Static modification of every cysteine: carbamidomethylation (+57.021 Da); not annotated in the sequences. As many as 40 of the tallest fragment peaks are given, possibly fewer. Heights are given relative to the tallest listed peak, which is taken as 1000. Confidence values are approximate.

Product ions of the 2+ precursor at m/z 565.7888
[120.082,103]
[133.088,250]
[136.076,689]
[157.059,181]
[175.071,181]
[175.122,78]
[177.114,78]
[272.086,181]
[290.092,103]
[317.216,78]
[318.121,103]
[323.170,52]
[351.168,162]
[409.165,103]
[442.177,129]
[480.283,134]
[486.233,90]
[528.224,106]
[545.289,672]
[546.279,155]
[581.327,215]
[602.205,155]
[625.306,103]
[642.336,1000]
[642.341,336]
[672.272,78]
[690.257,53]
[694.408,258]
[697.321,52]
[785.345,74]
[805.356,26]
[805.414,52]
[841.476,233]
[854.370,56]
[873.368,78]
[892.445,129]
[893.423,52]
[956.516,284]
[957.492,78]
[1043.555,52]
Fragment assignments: 317.216 [y3 +GIK] | 480.283 [y4 +Y] | 581.327 [y5 +T] | 694.408 [y6 +L] | 841.476 [y7 +F] | 956.516 [y8 +D] | 1043.555 [y9 +S] | 175.071 [b2 +SS] | 157.059 [b2-H2O] | 272.086 [b3-H2O] | 120.082 [imm F] | 136.076 [imm Y]
Peptide: SSDFLTYGIK (0.99)
Theoretical neutral mass: 1129.5655 Da
Bond coverage: 7 of 9
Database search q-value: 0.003
Measured neutral mass: 1129.563 Da
Stretches of unproven order: G8-K10

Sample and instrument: The sample material stems from Cicer arietinum. Sample conditions: material: seed; extract: TiO2 phosphopeptide enrichment. enzyme=trypsin. For these measurements the instrument was TripleTOF 6600.